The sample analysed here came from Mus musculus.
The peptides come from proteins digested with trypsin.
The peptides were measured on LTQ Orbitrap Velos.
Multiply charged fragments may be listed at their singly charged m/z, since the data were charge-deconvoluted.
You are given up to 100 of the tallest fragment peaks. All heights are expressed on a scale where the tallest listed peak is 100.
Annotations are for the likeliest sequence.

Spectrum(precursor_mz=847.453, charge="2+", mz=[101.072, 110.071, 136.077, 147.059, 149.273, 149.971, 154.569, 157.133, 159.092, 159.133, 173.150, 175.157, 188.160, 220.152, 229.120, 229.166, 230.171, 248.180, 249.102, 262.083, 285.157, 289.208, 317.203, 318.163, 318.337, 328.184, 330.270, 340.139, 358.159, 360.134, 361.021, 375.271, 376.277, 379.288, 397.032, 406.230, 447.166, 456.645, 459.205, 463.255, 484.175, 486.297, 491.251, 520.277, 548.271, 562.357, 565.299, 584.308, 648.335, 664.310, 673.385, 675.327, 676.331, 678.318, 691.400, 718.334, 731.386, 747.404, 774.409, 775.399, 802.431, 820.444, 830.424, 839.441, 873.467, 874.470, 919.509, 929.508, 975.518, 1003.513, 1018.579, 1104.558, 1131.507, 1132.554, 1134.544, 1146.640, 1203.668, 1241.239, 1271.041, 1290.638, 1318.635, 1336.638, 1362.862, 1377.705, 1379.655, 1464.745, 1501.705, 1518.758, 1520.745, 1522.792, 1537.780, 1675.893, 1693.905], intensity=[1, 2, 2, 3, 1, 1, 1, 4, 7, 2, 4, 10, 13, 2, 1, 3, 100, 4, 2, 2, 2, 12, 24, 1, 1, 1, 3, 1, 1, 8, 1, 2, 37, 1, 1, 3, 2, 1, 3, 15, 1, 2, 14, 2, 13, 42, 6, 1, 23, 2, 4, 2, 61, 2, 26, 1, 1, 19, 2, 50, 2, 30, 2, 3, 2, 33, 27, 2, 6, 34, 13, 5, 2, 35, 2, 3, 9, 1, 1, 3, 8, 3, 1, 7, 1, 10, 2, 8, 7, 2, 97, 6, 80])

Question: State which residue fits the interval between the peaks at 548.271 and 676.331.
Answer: The match is glutamine (Q): gap 128.060, residue mass 128.059.

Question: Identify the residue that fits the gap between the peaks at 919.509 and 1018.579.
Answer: The residue matching the gap of 99.070 is valine (V), residue mass 99.068.

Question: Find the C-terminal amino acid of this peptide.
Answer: Lysine, i.e. K.

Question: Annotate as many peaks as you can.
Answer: 376.277: y1 +K[TMT6plex], 562.357: y2 +W, 691.400: y3 +E, 820.444: y4 +E, 919.509: y5 +V, 1018.579: y6 +V, 1146.640: y7 +Q, 1203.668: y8 +G, 1377.705: y9 +C[Propionamide], 317.203: b1 +[TMT6plex]-S, 491.251: b2 +C[Propionamide], 548.271: b3 +G, 676.331: b4 +Q, 775.399: b5 +V, 874.470: b6 +V, 1003.513: b7 +E, 1132.554: b8 +E, 1318.635: b9 +W, 673.385: y3-H2O, 802.431: y4-H2O, 289.208: a1, 463.255: a2, 520.277: a3, 648.335: a4, 747.404: a5, 975.518: a7, 1104.558: a8, 1290.638: a9, 1693.905: precursor, 229.120: int VE, 285.157: int GQV, 360.134: int C[Propionamide]GQ, 459.205: int C[Propionamide]GQV, 101.072: imm. Q, 159.092: imm. W, 230.171: cleaved tag

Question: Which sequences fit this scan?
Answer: [TMT6plex]-SC[Propionamide]GQVVEEWK[TMT6plex]
Confidence: confident, 99%

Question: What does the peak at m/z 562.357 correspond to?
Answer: m/z 562.357 is y2: the last 2 residues (WK), charge 1+.